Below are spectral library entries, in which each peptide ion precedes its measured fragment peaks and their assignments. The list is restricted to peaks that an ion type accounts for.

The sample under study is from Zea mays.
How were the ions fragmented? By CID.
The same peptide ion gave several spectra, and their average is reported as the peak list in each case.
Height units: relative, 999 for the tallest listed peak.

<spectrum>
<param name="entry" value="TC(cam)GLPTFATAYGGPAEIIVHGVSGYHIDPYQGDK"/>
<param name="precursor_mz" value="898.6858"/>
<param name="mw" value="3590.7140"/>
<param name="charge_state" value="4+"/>
<mass>1372.653 1322.128 1286.611 1205.080 1176.572 1148.059 1054.171 1020.469 1002.457 999.494 949.431 942.952 939.115 935.435 931.423 915.437 886.411 881.753 858.076 848.385 836.877 830.377 822.351 820.390 803.721 784.714 777.349 768.349 765.708 759.342 749.355 707.325 630.282 612.273 589.289 518.252 432.184 417.207 404.189 319.101 262.081</mass>
<i>130 146 303 501 217 219 999 216 119 174 122 218 122 173 158 181 196 140 232 280 280 115 284 113 182 175 271 179 217 164 114 856 208 128 343 243 844 257 806 958 225</i>
<assignment>"y26++" "y25++" "y24++" "y23++" "y22++" "y21++" "y30+++" "b10+" "b10-H2O+" "y18++" "b9+" "y17++" "y27+++" "y8+" "b9-H2O+" "y26+++" "y16++" "y25+++" "y24+++" "b8+" "y15++" "b8-H2O+" "y7+" "a8+" "y23+++" "y22+++" "b7+" "y14++" "y21+++" "b7-H2O+" "a7+" "y6+" "b6+" "b6-H2O+" "int. PTFATA" "int. PTFAT" "b4+" "int. PTFA" "a4+" "b3+" "b2+"</assignment>
</spectrum>
Confidence: 99%